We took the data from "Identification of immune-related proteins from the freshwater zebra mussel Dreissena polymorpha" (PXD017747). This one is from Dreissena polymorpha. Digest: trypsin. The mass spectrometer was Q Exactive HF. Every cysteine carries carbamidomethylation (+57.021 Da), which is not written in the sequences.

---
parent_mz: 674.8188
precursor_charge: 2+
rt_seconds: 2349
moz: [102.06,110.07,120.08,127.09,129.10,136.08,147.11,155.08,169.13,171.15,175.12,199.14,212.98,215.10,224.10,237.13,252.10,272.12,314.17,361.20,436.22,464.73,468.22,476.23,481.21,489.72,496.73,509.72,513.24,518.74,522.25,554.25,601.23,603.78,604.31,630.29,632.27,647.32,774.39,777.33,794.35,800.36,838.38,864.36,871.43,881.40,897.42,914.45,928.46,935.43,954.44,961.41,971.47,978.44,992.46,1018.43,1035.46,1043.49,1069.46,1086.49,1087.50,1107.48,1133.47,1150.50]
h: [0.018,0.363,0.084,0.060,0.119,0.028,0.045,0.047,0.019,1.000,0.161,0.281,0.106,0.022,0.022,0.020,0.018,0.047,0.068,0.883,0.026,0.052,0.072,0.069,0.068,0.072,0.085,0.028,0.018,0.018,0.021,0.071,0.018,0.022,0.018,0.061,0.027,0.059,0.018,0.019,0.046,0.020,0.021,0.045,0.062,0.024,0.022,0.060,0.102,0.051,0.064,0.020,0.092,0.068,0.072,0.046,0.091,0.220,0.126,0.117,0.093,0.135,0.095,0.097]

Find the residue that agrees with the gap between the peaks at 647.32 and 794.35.
The spacing comes out at 147.03. That corresponds to methionine (M) with oxidation, residue mass 147.04.

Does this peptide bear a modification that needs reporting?
Yes, it carries oxidation on M7 and carbamylation on K8.

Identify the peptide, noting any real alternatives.
VVDGPSM(ox)K(carb)DWR
Match probability: 0.90

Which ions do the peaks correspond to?
- 175.12: y1+
- 361.20: y2+
- 476.23: y3+
- 647.32: y4+
- 794.35: y5+
- 881.40: y6+
- 978.44: y7+
- 489.72: y7++
- 1035.46: y8+
- 1150.50: y9+
- 199.14: b2+
- 314.17: b3+
- 630.29: y4-NH3+
- 777.33: y5-NH3+
- 864.36: y6-NH3+
- 914.45: y7-CH4SO+
- 961.41: y7-NH3+
- 481.21: y7-NH3++
- 971.47: y8-CH4SO+
- 1018.43: y8-NH3+
- 509.72: y8-NH3++
- 1133.47: y9-NH3+
- 171.15: a2+
- 127.09: internal-GP-CO
- 155.08: internal-GP
- 215.10: internal-VD
- 272.12: internal-VDG

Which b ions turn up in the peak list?
b2 and b3.

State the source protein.
Glyceraldehyde-3-phosphate dehydrogenase (DPMN_123012, A0A9D4GTI0), residues 187 to 197.

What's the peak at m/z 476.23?
The peak at m/z 476.23 is assigned to y3+, which represents the last 3 residues (DWR), charge 1+.